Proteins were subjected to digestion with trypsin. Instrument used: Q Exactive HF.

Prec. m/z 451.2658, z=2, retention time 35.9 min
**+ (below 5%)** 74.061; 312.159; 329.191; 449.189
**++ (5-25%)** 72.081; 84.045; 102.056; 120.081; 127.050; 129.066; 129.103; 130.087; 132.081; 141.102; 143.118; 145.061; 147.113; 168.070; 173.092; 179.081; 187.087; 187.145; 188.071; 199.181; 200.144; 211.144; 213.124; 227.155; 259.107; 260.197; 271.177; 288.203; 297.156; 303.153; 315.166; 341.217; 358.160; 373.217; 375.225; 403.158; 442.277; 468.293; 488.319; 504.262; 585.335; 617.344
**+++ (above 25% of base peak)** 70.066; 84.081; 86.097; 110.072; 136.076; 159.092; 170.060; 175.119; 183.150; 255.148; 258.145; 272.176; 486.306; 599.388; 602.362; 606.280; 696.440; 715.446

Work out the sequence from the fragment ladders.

Neutral precursor mass: 900.517 Da, from m/z 451.2658 at charge 2+.

y series from the C-terminal end, starting value H2O + H+ (19.018):
y1 175.119: +156.101 = R
y2 288.203: +113.084 = L/I
y4 488.319: +200.116 = a gap that fits L/I + S, or T + V (order open)
y5 602.362: +114.043 = N
y6 715.446: +113.084 = L/I
The gap from the last y ion to the whole peptide (MH+) is 186.08, which corresponds to W

So far the sequence reads WLN[200.116 Da]LR, with masses in place of the unread parts. L is written for L/I.

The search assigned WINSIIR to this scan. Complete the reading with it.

SI accounts for the 200.116 gap (calc. 200.116).
Whole peptide: calculated 900.518 Da, measured 900.517.

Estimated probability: 0.99
What each peak is: imm(L/I) = 86.097, imm(W) = 159.092, y1 = 175.119, y2-NH3 = 271.177, a2 = 272.176, y2 = 288.203, int INS-H2O = 297.156, int INS = 315.166, y4 = 488.319, y5-NH3 = 585.335, y5 = 602.362, y6 = 715.446